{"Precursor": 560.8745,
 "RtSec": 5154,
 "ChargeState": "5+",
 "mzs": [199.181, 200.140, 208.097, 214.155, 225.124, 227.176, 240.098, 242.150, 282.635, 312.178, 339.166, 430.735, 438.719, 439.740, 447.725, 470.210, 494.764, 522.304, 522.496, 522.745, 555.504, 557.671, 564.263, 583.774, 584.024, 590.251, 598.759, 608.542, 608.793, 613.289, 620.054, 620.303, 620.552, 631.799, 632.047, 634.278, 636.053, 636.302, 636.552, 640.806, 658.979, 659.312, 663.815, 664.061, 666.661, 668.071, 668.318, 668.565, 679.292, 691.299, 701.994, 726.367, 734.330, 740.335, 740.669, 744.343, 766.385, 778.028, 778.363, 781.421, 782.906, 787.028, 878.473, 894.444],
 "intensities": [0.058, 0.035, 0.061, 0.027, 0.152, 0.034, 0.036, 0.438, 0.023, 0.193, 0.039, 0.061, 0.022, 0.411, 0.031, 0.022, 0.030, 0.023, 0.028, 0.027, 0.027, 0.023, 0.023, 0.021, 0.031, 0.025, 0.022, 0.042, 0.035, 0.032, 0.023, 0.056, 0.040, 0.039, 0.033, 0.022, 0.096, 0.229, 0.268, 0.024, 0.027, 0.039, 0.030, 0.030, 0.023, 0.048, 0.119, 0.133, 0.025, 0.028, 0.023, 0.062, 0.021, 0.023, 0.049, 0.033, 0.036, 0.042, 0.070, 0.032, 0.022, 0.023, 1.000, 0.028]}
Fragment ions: 312.178 -> y(2) +HR | 564.263 -> y(4) +HD | 282.635 -> y(4)(2+) | 679.292 -> y(5) +D | 470.210 -> y(7)(2+) +LM(ox) | 598.759 -> y(9)(2+) +QE | 634.278 -> y(10)(2+) +A | 691.299 -> y(11)(2+) +N | 613.289 -> y(15)(3+) | 658.979 -> y(16)(3+) +H | 701.994 -> y(17)(3+) +E | 740.335 -> y(18)(3+) +D | 778.028 -> y(19)(3+) +L | 242.150 -> b(2) +LQ | 590.251 -> y(9)-NH3(2+) | 225.124 -> b(2)-NH3 | 214.155 -> a(2) | 659.312 -> y(16)(3+)+i | 740.669 -> y(18)(3+)+i | 778.363 -> y(19)(3+)+i
Peptide call: LQQVLDEHSKLQNAQELM(ox)DHDHR 99%
Modified residues: oxidation on M18; Chemical formula: C116H186N38O41S; Explained intensity: 27%; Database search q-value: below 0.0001; Protein's organism: Drosophila melanogaster; Residues whose order the peaks leave open: L1-Q2, Q3-V4, S9-Q12, Q15-E16, L17-M18, H20-D21, H22-R23

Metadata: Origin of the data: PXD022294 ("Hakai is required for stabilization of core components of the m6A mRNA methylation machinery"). Sample from Drosophila melanogaster. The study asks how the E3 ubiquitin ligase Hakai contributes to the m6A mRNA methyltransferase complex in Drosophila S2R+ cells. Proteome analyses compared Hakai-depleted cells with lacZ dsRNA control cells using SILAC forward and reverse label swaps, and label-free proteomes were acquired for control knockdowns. Sample conditions: strain: S2R+; material: cells; genotype: control knockdown (lacZ dsRNA). The proteins underwent trypsin digestion. The instrument in this experiment was Q Exactive Plus; ions were fragmented by HCD.